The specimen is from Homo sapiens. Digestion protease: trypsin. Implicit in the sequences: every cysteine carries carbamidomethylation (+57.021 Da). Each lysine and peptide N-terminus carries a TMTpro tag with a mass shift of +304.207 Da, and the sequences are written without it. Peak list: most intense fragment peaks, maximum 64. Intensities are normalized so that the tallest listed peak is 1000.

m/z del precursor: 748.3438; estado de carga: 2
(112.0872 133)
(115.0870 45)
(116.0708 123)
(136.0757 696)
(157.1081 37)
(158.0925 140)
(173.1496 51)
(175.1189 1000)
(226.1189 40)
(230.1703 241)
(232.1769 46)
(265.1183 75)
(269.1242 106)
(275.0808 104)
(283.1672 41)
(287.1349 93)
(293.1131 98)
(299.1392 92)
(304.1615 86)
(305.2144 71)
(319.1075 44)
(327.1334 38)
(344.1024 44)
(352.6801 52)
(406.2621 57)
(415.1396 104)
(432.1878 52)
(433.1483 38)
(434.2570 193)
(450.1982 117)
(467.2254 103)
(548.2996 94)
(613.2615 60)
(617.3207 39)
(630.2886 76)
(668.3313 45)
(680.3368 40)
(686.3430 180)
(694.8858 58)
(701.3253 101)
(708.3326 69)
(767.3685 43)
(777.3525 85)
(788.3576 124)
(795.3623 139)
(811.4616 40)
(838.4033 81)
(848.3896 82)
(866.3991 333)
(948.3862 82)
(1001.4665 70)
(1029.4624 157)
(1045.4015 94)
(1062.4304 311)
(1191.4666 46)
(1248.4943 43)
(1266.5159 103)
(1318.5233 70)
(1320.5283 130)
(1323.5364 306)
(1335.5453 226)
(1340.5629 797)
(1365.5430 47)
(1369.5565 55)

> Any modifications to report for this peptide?
No.

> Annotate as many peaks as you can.
| m/z | ion |
|---|---|
| 112.0872 | immonium R-NH3 |
| 136.0757 | immonium Y |
| 157.1081 | y1-H2O+ |
| 158.0925 | y1-NH3+ |
| 175.1189 | y1+ |
| 265.1183 | internal-YE-CO |
| 275.0808 | internal-NC |
| 287.1349 | y2-NH3+ |
| 293.1131 | internal-YE |
| 299.1392 | internal-YY-CO |
| 304.1615 | y2+ |
| 305.2144 | tag ion |
| 319.1075 | internal-CSA |
| 327.1334 | internal-YY |
| 406.2621 | a1+ |
| 433.1483 | internal-NCSA |
| 434.2570 | b1+ |
| 450.1982 | y3-NH3+ |
| 467.2254 | y3+ |
| 548.2996 | b2+ |
| 613.2615 | y4-NH3+ |
| 630.2886 | y4+ |
| 680.3368 | a3+ |
| 701.3253 | y5+ |
| 708.3326 | b3+ |
| 767.3685 | a4+ |
| 777.3525 | b4-H2O+ |
| 788.3576 | y6+ |
| 795.3623 | b4+ |
| 838.4033 | a5+ |
| 848.3896 | b5-H2O+ |
| 866.3991 | b5+ |
| 948.3862 | y7+ |
| 1001.4665 | a6+ |
| 1029.4624 | b6+ |
| 1045.4015 | y8-NH3+ |
| 1062.4304 | y8+ |

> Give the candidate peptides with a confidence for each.
ENCSAYYER
Conf.: high, 99%